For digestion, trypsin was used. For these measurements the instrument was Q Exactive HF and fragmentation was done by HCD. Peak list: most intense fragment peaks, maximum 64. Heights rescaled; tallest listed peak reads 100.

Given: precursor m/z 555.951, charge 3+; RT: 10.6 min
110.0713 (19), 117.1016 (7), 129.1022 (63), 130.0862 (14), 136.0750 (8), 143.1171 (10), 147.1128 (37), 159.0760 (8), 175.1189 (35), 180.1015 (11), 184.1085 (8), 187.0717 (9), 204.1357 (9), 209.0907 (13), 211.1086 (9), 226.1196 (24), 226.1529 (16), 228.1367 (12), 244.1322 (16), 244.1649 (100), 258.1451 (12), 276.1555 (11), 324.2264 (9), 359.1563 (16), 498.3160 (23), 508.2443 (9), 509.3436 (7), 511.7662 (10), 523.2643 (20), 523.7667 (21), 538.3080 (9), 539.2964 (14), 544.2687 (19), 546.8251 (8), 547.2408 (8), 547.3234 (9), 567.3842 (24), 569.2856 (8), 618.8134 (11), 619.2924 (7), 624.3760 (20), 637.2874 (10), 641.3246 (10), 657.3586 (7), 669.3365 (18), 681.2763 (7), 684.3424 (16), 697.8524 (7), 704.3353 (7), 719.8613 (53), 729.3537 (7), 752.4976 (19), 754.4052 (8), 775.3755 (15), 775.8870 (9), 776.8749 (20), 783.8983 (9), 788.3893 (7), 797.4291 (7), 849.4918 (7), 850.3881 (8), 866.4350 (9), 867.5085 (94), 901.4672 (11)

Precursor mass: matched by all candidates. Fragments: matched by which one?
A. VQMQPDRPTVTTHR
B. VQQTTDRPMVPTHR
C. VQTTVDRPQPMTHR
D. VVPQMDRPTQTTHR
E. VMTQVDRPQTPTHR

Best fit: C
Matched b and y fragment ions: 4 for A, 4 for B, 11 for C, 2 for D and 2 for E.

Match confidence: confident, 99%
Annotation: y12++ = 719.8613 | y1+ = 175.1189 | y4+ = 544.2687 | immonium H = 110.0713 | y11++ = 669.3365 | y13-NH3++ = 775.3755 | b2+ = 228.1367 | y10++ = 618.8134 | y8++ = 511.7662 | y5+ = 641.3246 | y13++ = 783.8983 | y7+ = 866.4350 | b2-NH3+ = 211.1086 | y9++ = 569.2856